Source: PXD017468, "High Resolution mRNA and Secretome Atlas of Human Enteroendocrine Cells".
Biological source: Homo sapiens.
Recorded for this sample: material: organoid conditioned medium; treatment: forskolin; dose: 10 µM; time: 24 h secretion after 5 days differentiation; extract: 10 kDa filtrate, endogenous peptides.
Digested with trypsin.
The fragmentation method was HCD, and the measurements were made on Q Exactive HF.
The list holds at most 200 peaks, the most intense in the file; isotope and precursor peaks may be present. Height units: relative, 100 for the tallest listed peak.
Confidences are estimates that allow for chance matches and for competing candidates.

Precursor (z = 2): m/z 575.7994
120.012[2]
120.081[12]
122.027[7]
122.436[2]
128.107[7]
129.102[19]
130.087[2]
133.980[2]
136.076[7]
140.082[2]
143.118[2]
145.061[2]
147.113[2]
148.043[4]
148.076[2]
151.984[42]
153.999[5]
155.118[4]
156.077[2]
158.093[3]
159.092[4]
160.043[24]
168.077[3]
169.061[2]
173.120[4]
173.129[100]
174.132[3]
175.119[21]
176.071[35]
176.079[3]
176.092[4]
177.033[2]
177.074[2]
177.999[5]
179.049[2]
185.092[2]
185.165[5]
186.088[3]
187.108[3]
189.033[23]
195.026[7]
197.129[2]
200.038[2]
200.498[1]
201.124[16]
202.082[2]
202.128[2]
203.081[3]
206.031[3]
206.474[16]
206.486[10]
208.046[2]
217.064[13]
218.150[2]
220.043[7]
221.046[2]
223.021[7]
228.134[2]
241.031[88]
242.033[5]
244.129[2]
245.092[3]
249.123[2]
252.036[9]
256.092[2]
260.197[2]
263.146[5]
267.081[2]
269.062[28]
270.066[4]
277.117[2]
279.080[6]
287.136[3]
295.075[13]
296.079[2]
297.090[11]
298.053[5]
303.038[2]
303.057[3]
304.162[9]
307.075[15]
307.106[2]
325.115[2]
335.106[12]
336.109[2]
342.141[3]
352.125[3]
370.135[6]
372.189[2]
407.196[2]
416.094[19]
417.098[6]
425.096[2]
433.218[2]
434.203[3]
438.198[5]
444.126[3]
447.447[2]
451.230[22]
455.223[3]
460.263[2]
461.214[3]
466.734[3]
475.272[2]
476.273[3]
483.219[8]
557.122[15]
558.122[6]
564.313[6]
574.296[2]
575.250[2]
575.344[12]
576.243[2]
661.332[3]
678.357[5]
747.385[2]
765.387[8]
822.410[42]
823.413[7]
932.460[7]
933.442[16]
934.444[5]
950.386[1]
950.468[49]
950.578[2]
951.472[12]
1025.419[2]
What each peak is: y1 +R = 175.119, y2 +E = 304.162, y3 +F = 451.230, y4 +I = 564.313, y5 +N = 678.357, y6 +S = 765.387, y7 +G = 822.410, y8 +Q = 950.468, b2 +TV = 201.124, y1-NH3 = 158.093, y2-NH3 = 287.136, y3-H2O = 433.218, y3-NH3 = 434.203, y5-NH3 = 661.332, y6-H2O = 747.385, y8-H2O = 932.460, y8-NH3 = 933.442, y8-H2O^2+ = 466.734, b5-H2O = 455.223, a2 = 173.129, int. VQGS = 372.189, imm F = 120.081, a2 M+1 = 174.132, b2 M+1 = 202.128, y7 M+1 = 823.413, y8-NH3 M+1 = 934.444, y8 M+1 = 951.472
Peptide matches:
1. TVQGSNIFER | very high
Modified residues: none
Error: +5.6 ppm
Matched intensity: 36%
Backbone bonds with an ion: 8 of 9
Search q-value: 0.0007
Protein: Syndecan-4 (SDC4, P31431)
Protein positions: 134-143
Observed mass: 1149.584 Da
Specificity: one end was not made by the enzyme
Residues the ladder does not order: T1-V2